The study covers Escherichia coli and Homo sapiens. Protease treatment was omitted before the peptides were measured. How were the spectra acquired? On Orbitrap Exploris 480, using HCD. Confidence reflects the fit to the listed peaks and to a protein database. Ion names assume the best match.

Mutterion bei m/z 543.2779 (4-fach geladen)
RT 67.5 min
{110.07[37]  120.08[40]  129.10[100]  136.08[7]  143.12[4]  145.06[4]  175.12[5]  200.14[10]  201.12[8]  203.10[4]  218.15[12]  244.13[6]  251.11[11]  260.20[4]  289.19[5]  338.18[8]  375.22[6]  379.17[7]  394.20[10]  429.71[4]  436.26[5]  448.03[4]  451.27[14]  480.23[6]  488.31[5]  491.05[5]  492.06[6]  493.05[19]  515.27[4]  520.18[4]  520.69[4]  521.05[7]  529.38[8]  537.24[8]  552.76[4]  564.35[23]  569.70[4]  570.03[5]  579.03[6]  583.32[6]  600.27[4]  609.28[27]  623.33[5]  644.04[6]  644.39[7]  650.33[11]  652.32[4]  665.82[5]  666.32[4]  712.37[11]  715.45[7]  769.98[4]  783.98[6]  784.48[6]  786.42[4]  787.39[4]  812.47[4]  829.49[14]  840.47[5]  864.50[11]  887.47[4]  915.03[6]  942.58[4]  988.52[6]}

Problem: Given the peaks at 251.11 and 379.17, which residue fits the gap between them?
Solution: The peaks are 128.06 apart, matching glutamine (Q) with residue mass 128.06.

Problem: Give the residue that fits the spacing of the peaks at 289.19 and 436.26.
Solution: Between the peaks lies a gap of 147.07, matching phenylalanine (F), for which the residue mass is 147.07.

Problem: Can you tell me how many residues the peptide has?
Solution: Residue count: 19.

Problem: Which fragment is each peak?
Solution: 218.15 -> y2; 289.19 -> y3; 436.26 -> y4; 583.32 -> y5; 712.37 -> y6; 840.47 -> y7; 251.11 -> b2; 379.17 -> b3; 537.24 -> b5; 650.33 -> b6; 787.39 -> b7; 394.20 -> b7++; 429.71 -> b8++; 609.28 -> b11++; 665.82 -> b12++; 200.14 -> y2-H2O; 201.12 -> y2-NH3; 887.47 -> y16-H2O++; 600.27 -> b11-H2O++; 110.07 -> imm. H; 120.08 -> imm. F

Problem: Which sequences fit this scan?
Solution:
  [Acetyl]-AHQTGIHATEELKEFFAKA (secure)
Apparently also in the isolation window: SGVTTSLRFPGQLNADLRKL/4 at m/z 544.06, with 145.06 -> b2; 244.13 -> b3; 260.20 -> y2; 529.38 -> y4; 715.45 -> y6; 829.49 -> y7; 942.58 -> y8